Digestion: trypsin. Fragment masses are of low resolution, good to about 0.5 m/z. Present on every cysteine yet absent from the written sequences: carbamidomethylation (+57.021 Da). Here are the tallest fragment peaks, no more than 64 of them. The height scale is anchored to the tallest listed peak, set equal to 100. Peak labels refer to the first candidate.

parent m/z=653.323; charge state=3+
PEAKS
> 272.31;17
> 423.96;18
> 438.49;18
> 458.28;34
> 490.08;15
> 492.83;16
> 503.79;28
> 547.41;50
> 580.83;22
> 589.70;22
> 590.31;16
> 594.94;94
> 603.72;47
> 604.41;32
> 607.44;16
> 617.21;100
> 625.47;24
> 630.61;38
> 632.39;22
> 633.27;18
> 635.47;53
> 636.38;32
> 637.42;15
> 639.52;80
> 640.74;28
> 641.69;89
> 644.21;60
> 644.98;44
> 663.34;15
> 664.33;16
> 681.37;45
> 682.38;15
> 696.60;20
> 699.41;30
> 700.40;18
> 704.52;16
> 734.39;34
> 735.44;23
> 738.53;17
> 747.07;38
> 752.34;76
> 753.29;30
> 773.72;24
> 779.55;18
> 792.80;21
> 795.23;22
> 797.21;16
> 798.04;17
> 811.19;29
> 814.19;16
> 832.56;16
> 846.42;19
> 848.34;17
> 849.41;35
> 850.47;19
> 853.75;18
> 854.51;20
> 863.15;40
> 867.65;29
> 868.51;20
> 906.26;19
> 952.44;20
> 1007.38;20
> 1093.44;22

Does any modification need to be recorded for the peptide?
Negative.

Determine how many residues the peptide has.
The peptide is 17 residues long.

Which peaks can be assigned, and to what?
m/z 681.37: y6
m/z 752.34: y7 +A
m/z 952.44: y9 +SI
m/z 630.61: y11(2+) +FC
m/z 699.41: b6
m/z 846.42: b7 +F
m/z 423.96: b7(2+)
m/z 503.79: b8(2+) +C
m/z 1093.44: b9 +S
m/z 547.41: b9(2+)
m/z 603.72: b10(2+) +I
m/z 639.52: b11(2+) +A
m/z 696.60: b12(2+) +N
m/z 747.07: b13(2+) +T
m/z 863.15: b15(2+) +TM
m/z 663.34: y6-H2O
m/z 664.33: y6-NH3
m/z 700.40: b6 isotope
m/z 753.29: y7 isotope

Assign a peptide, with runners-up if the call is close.
RLDVSQFCSIANTTMSK
Assignment confidence: confident